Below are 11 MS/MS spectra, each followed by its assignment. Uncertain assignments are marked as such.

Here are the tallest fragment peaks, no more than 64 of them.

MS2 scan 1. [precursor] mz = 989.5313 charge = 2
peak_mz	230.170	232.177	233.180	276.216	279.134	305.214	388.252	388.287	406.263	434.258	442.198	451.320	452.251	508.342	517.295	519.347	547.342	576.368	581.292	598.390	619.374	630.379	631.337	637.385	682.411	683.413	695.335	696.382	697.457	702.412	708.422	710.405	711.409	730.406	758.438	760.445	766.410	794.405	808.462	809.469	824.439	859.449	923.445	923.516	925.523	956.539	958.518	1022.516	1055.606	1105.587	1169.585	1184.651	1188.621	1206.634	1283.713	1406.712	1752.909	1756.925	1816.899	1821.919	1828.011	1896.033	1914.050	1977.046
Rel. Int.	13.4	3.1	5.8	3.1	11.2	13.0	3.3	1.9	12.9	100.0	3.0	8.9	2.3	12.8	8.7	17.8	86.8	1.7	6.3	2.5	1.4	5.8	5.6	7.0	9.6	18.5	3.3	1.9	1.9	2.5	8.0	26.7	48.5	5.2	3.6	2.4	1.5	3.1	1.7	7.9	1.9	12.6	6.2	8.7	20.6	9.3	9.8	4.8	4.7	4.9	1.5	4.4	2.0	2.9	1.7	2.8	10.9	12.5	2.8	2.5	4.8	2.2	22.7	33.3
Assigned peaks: 451.320: y1 | 508.342: y2 | 637.385: y3 | 708.422: y4 | 809.469: y5 | 956.539: y6 | 1055.606: y7 | 1184.651: y8 | 1283.713: y9 | 452.251: b1 | 581.292: b2 | 695.335: b3 | 794.405: b4 | 923.445: b5 | 1022.516: b6 | 1169.585: b7 | 619.374: y3-H2O | 517.295: b2-CH4SO | 631.337: b3-CH4SO | 730.406: b4-CH4SO | 859.449: b5-CH4SO | 958.518: b6-CH4SO | 1105.587: b7-CH4SO | 1206.634: b8-CH4SO | 1406.712: b10-CH4SO | 766.410: a4 | 305.214: cleaved tag
Sequences that fit:
1. [+304.2071]-M[+15.9949]ENVEVFTAEGK[+304.2071] - 0.90
Elemental formula: C74[13C]14H142N16[15N]4O28S
Bond coverage: 11 of 11
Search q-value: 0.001
Protein match: Histone-lysine N-methyltransferase SMYD1 (SMYD1, Q8NB12)
Protein positions: 6-17

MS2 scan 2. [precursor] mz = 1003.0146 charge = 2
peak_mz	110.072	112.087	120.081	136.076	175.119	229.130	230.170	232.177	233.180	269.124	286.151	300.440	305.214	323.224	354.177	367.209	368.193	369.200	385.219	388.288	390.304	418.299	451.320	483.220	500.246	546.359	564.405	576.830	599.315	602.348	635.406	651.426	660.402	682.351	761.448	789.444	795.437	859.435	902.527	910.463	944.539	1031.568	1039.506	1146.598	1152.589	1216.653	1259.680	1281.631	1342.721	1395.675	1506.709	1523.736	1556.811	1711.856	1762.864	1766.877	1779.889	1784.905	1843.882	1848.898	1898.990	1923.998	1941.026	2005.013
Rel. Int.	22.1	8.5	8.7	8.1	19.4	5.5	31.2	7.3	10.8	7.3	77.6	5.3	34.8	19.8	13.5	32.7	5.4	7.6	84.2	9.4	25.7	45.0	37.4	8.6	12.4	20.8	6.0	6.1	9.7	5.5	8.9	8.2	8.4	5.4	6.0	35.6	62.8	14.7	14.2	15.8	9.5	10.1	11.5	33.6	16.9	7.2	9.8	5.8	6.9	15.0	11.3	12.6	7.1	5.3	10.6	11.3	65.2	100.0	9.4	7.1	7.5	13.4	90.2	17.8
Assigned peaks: 175.119: y1 | 286.151: y2 | 385.219: y3 | 500.246: y4 | 599.315: y5 | 859.435: y7 | 418.299: b1 | 546.359: b2 | 660.402: b3 | 789.444: b4 | 902.527: b5 | 1031.568: b6 | 1146.598: b7 | 1259.680: b8 | 269.124: y2-NH3 | 367.209: y3-H2O | 368.193: y3-NH3 | 483.220: y4-NH3 | 682.351: y6-CH4SO | 795.437: y7-CH4SO | 910.463: y8-CH4SO | 1039.506: y9-CH4SO | 1152.589: y10-CH4SO | 1281.631: y11-CH4SO | 1395.675: y12-CH4SO | 1523.736: y13-CH4SO | 1342.721: b9-CH4SO | 1556.811: b11-CH4SO | 390.304: a1 | 761.448: a4 | 2005.013: precursor | 112.087: immonium R-NH3 | 305.214: cleaved tag
Sequences that fit:
1. [+304.2071]-LQNEIEDLM[+15.9949]VDVE[-18.0106]R - 0.90
Elemental formula: C79[13C]7H142N20[15N]2O30S
Bond coverage: 13 of 13
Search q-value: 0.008

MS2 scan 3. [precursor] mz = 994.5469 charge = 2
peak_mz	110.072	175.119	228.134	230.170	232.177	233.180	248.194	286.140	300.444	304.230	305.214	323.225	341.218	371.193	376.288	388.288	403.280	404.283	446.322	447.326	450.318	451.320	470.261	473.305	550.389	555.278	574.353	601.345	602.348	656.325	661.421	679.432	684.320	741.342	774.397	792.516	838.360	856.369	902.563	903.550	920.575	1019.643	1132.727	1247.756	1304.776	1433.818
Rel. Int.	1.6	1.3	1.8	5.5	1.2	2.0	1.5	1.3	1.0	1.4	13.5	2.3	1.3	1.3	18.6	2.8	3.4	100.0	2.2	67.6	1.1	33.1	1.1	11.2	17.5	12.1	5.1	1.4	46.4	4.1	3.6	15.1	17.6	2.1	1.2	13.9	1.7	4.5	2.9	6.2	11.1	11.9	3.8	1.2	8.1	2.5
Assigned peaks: 451.320: y1 | 550.389: y2 | 679.432: y3 | 792.516: y4 | 920.575: y5 | 1019.643: y6 | 1132.727: y7 | 1247.756: y8 | 1304.776: y9 | 1433.818: y10 | 404.283: b1 | 555.278: b2 | 684.320: b3 | 741.342: b4 | 856.369: b5 | 661.421: y3-H2O | 902.563: y5-H2O | 903.550: y5-NH3 | 838.360: b5-H2O | 376.288: a1 | 656.325: a3 | 228.134: int. VQ | 286.140: int. GDI | 341.218: int. IVQ | 371.193: int. QLE | 470.261: int. VQLE | 305.214: cleaved tag
Sequences that fit:
1. [+304.2071]-VC[+47.9847]EGDIVQLEVK[+304.2071] - 0.40

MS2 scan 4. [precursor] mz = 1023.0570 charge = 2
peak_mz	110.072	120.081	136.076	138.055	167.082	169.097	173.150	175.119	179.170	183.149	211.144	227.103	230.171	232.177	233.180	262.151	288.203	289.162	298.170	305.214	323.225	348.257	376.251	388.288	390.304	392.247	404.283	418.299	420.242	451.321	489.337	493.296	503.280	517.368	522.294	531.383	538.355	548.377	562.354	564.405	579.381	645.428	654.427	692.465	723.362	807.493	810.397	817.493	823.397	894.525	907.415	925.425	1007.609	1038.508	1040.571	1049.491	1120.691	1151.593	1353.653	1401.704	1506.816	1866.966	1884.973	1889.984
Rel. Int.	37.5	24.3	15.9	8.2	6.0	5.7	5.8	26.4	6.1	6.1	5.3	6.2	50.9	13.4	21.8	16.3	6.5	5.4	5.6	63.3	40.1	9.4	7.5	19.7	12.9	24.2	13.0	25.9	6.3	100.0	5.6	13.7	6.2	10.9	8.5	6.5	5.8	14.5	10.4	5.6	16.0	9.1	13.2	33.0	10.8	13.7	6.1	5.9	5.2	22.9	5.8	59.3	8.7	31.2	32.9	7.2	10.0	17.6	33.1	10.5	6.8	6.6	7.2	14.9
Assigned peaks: 451.321: y1 | 579.381: y2 | 692.465: y3 | 807.493: y4 | 894.525: y5 | 1007.609: y6 | 1120.691: y7 | 392.247: b1 | 723.362: b3 | 810.397: b4 | 925.425: b5 | 1038.508: b6 | 1151.593: b7 | 1353.653: b9 | 562.354: y2-NH3 | 1506.816: y10-H2O | 503.280: b2-H2O | 907.415: b5-H2O | 493.296: a2 | 305.214: cleaved tag
Sequences that fit:
1. [+304.2071]-SEW[+15.9949]SDLLSDLQK[+304.2071] - 0.75

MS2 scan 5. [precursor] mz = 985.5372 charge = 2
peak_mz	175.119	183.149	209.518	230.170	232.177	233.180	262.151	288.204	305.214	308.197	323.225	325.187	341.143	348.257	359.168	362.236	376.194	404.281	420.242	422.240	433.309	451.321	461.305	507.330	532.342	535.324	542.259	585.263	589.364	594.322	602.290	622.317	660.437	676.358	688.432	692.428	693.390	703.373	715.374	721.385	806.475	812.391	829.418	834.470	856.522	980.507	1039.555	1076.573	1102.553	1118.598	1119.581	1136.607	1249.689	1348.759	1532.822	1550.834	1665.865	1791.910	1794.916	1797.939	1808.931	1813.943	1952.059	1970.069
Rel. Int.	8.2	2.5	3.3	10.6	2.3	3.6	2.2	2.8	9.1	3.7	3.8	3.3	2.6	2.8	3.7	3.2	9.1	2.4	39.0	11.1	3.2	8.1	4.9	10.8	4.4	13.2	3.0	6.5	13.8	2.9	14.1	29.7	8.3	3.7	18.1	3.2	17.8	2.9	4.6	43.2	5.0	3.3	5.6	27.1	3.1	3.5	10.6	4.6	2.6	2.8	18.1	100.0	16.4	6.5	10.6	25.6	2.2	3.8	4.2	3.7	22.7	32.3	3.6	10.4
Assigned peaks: 175.119: y1 | 262.151: y2 | 376.194: y3 | 602.290: y5 | 715.374: y6 | 829.418: y7 | 1039.555: y9 | 1136.607: y10 | 1249.689: y11 | 1348.759: y12 | 1550.834: y13 | 420.242: b1 | 622.317: b2 | 721.385: b3 | 834.470: b4 | 359.168: y3-NH3 | 585.263: y5-NH3 | 812.391: y7-NH3 | 1118.598: y10-H2O | 1119.581: y10-NH3 | 1532.822: y13-H2O | 703.373: b3-H2O | 594.322: a2 | 693.390: a3 | 806.475: a4 | 1970.069: precursor | 308.197: int. IPP | 325.187: int. PIN | 341.143: int. PEN | 422.240: int. PPIN | 535.324: int. PPINL | 305.214: cleaved tag
Sequences that fit:
1. [+304.2071]-DW[+15.9949]VIPPINLPENSR - 0.90
Elemental formula: C83[13C]7H141N21[15N]2O26
Bond coverage: 11 of 13
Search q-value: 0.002
Protein match: Cadherin-2 (CDH2, P19022)
Protein positions: 160-173

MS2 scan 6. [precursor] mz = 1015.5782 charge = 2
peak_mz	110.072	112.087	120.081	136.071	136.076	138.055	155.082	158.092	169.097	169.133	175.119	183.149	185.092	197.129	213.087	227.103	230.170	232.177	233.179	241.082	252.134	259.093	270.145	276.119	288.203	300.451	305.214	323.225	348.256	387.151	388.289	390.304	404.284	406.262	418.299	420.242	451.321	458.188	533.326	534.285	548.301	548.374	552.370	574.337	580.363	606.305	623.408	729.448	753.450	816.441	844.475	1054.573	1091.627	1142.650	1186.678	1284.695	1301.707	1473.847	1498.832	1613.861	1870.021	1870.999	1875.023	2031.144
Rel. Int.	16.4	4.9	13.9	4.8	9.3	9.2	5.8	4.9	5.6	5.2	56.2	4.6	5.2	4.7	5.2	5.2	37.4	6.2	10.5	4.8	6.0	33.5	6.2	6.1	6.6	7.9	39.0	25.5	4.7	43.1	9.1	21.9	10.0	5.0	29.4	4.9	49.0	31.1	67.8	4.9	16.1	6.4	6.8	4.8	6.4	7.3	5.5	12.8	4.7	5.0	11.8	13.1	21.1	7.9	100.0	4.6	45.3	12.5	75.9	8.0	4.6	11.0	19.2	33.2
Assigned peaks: 175.119: y1 | 1186.678: y11 | 1301.707: y12 | 418.299: b1 | 533.326: b2 | 729.448: b4 | 844.475: b5 | 158.092: y1-NH3 | 390.304: a1 | 112.087: immonium R-NH3 | 305.214: cleaved tag
Sequences that fit:
1. [+304.2071]-IDPVN[+0.9840]GQITTIAVLDR - 0.75

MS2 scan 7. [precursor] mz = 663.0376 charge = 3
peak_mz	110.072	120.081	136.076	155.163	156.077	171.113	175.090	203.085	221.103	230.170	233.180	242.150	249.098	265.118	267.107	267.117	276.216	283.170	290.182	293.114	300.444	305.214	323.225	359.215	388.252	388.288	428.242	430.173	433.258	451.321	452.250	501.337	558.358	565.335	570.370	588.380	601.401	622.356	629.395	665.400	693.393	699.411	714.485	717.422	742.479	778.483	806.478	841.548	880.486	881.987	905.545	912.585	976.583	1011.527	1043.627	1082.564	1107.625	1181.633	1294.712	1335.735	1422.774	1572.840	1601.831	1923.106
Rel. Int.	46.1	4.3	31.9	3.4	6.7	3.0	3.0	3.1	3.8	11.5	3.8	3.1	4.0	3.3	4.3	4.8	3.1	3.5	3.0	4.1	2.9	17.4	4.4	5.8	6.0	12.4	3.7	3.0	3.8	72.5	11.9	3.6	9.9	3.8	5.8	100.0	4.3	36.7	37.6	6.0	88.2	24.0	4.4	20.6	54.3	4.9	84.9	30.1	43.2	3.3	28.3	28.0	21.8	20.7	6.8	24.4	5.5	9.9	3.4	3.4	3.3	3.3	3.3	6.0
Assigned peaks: 451.321: y1 | 588.380: y2 | 717.422: y3 | 359.215: y3++ | 880.486: y4 | 1011.527: y5 | 1082.564: y6 | 1181.633: y7 | 1294.712: y8 | 1422.774: y10 | 452.250: b1 | 565.335: b2 | 622.356: b3 | 693.393: b4 | 806.478: b5 | 905.545: b6 | 976.583: b7 | 1107.625: b8 | 570.370: y2-H2O | 699.411: y3-H2O | 501.337: b2-CH4SO | 558.358: b3-CH4SO | 629.395: b4-CH4SO | 742.479: b5-CH4SO | 841.548: b6-CH4SO | 912.585: b7-CH4SO | 1043.627: b8-CH4SO | 1335.735: b10-CH4SO | 665.400: a4 | 778.483: a5 | 171.113: int. LG | 175.090: int. AM-CO | 203.085: int. AM | 242.150: int. LGA | 249.098: int. EH-H2O | 265.118: int. YE-CO | 267.107: int. EH | 293.114: int. YE | 430.173: int. YEH | 110.072: immonium H | 136.076: immonium Y | 305.214: cleaved tag
Sequences that fit:
1. [+304.2071]-M[+15.9949]LGALVAMYEHK[+304.2071] - 0.99
Elemental formula: C77[13C]14H149N17[15N]4O23S2
Bond coverage: 11 of 11
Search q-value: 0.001
Protein match: Glucose-6-phosphate isomerase (GPI, P06744)
Protein positions: 486-497

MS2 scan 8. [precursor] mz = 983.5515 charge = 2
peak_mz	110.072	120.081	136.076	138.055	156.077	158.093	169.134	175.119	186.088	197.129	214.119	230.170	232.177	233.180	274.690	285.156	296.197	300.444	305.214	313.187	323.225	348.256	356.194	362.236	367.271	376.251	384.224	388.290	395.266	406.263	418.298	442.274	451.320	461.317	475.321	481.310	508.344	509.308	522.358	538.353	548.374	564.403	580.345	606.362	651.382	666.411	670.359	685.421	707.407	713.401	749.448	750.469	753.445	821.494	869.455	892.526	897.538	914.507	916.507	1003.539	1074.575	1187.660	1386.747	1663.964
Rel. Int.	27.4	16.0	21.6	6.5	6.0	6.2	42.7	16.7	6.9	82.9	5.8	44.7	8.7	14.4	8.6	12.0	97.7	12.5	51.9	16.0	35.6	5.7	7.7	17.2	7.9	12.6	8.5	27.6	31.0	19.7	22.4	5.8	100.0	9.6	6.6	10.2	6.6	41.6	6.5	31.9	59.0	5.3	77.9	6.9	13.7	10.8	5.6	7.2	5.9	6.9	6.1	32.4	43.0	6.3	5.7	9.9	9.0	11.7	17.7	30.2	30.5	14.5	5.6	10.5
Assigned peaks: 451.320: y1 | 749.448: y4 | 362.236: b1 | 509.308: b2 | 606.362: b3 | 707.407: b4 | 481.310: a2 | 120.081: immonium F | 136.076: immonium Y | 305.214: cleaved tag
Sequences that fit:
1. [+304.2071]-GFPTIYFSP[+15.9949]ANK[+304.2071] - 0.35

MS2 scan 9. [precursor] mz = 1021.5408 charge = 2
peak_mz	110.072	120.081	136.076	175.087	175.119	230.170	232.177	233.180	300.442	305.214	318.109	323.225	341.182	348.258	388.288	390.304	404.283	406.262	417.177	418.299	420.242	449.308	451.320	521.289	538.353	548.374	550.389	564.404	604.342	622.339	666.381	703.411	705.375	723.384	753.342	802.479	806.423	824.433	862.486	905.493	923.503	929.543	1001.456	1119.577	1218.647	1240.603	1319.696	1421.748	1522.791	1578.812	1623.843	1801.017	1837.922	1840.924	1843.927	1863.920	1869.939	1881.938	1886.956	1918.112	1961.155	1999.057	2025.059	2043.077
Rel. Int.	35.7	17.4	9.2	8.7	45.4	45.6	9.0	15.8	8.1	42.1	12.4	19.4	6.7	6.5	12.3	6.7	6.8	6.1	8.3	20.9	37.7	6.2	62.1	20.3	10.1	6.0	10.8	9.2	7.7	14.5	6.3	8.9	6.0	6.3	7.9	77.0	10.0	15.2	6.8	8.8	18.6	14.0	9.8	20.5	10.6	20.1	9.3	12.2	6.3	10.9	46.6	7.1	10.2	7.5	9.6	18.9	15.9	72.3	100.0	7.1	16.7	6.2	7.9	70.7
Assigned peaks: 175.119: y1 | 604.342: y6 | 703.411: y7 | 802.479: y8 | 1119.577: y10 | 1218.647: y11 | 1319.696: y12 | 420.242: b1 | 521.289: b2 | 622.339: b3 | 723.384: b4 | 824.433: b5 | 923.503: b6 | 1240.603: b8 | 705.375: b4-H2O | 806.423: b5-H2O | 905.493: b6-H2O | 417.177: int. VW[+15.9949]D | 305.214: cleaved tag
Sequences that fit:
1. [+304.2071]-DTTTTVW[+15.9949]DVVSATVAR - 0.75

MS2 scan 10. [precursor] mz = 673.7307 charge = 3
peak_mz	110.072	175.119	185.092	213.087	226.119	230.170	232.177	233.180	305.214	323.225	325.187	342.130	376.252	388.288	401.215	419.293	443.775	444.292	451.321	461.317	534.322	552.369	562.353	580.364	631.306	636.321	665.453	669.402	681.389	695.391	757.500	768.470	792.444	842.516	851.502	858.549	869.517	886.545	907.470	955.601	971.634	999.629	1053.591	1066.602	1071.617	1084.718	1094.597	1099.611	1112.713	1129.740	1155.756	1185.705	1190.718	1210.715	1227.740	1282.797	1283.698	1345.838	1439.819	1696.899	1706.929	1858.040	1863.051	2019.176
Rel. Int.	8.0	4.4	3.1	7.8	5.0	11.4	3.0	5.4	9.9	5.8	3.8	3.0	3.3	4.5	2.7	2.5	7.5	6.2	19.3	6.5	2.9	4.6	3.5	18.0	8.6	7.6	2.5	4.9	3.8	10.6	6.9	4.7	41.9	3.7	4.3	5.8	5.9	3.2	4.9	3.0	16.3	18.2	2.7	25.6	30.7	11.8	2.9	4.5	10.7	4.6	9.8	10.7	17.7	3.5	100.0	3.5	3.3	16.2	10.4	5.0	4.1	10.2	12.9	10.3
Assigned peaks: 451.321: y1 | 580.364: y2 | 695.391: y3 | 792.444: y4 | 907.470: y5 | 461.317: b1 | 886.545: b5 | 443.775: b5++ | 999.629: b6 | 1112.713: b7 | 1227.740: b8 | 1439.819: b10 | 562.353: y2-H2O | 669.402: b3-NH3 | 768.470: b4-NH3 | 869.517: b5-NH3 | 1210.715: b8-NH3 | 858.549: a5 | 971.634: a6 | 1084.718: a7 | 2019.176: precursor | 185.092: int. DP-CO | 213.087: int. DP | 226.119: int. PQ | 325.187: int. PQV | 342.130: int. PN[+0.9840]E | 305.214: cleaved tag
Sequences that fit:
1. [+304.2071]-RPQVTLLDPN[+0.9840]EK[+304.2071] - 0.99
Elemental formula: C77[13C]14H153N19[15N]4O27
Bond coverage: 8 of 11
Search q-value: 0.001
Protein match: NADH-cytochrome b5 reductase 1 (CYB5R1, Q9UHQ9)
Protein positions: 35-46

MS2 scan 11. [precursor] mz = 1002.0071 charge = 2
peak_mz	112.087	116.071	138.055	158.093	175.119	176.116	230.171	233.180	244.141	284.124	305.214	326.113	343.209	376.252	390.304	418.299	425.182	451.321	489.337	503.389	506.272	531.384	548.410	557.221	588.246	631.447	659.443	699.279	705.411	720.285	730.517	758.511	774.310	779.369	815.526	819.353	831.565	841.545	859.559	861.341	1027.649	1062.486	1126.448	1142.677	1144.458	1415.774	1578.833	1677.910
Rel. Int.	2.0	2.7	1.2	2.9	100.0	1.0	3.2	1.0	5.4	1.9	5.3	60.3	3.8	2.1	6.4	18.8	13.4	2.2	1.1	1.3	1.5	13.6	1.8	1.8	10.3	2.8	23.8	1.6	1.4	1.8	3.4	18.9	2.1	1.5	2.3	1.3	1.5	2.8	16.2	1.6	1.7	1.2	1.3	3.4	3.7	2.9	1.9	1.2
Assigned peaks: 175.119: y1 | 326.113: y2 | 425.182: y3 | 588.246: y4 | 774.310: y6 | 861.341: y7 | 1144.458: y10 | 418.299: b1 | 531.384: b2 | 659.443: b3 | 758.511: b4 | 859.559: b5 | 1027.649: b7 | 1142.677: b8 | 1415.774: b11 | 1578.833: b12 | 1677.910: b13 | 158.093: y1-NH3 | 699.279: y5-H2O | 1126.448: y10-H2O | 841.545: b5-H2O | 390.304: a1 | 503.389: a2 | 631.447: a3 | 730.517: a4 | 831.565: a5 | 284.124: int. PAD | 557.221: int. PADSGE | 112.087: immonium R-NH3 | 305.214: cleaved tag
Sequences that fit:
1. [+304.2071]-LLQVTPADSGEYVC[+47.9847]R - 0.40

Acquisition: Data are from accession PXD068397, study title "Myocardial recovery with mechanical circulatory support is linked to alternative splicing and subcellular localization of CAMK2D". Sample source (organism): Homo sapiens. Heart tissue reduced/alkylated (TCEP, chloroacetamide), SP3 Lys-C/trypsin digestion, TiO2 then Fe-NTA phosphopeptide enrichment, TMTpro labelling, high-pH reversed-phase fractionation into 12 fractions, nanoLC C18 on Q Exactive HF-X, DDA top15 HCD. The peptides come from proteins digested with trypsin. Acquired on Q Exactive HF-X. Processing: isotope clusters collapsed and converted to charge 1; other peaks left as measured.